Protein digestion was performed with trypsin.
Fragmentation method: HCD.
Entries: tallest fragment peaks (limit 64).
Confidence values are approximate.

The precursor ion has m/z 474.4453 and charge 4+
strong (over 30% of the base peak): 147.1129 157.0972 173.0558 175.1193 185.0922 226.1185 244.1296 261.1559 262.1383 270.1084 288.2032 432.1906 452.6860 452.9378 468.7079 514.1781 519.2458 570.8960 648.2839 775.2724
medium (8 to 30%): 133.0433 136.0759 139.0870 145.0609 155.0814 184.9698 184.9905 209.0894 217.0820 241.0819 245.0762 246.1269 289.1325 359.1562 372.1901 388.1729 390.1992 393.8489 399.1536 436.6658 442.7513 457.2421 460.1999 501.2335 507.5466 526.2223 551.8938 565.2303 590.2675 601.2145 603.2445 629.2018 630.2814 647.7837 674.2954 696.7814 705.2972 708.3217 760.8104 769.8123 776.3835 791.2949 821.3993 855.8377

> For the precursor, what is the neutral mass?
Take the m/z, subtract 1.00728, multiply what remains by 4, and you get 1893.752 Da.

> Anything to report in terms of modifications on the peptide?
Yes. Modification entry: carbamidomethylation on C10.

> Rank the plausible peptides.
SPGDEDDKDC[Carbamidomethyl]KEEENK, probability 0.99

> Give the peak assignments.
- 133.0433: immonium C(cam)
- 145.0609: int(GD-CO)
- 147.1129: y1+
- 155.0814: int(PG)
- 157.0972: a2+
- 173.0558: int(GD)
- 185.0922: b2+
- 217.0820: int(DE-CO)
- 244.1296: y2-NH3+
- 245.0762: int(DE)
- 261.1559: y2+
- 270.1084: int(PGD)
- 289.1325: int(C[Carbamidomethyl]K)
- 359.1562: int(DDK)
- 372.1901: y3-H2O+
- 390.1992: y3+
- 393.8489: y9+++
- 399.1536: int(PGDE)
- 432.1906: y10+++
- 452.6860: y15++++
- 452.9378: y15++++ 13C
- 460.1999: y7-NH3++
- 468.7079: y7++
- 501.2335: y4-H2O+
- 514.1781: int(PGDED)
- 519.2458: y4+
- 526.2223: y8++
- 551.8938: y13+++
- 570.8960: y14+++
- 590.2675: y9++
- 601.2145: b6+
- 603.2445: y15+++
- 629.2018: int(PGDEDD)
- 647.7837: y10++
- 648.2839: y5+
- 696.7814: y11-NH3++
- 705.2972: y11++
- 760.8104: y12-H2O++
- 769.8123: y12++
- 776.3835: y6+
- 855.8377: y14++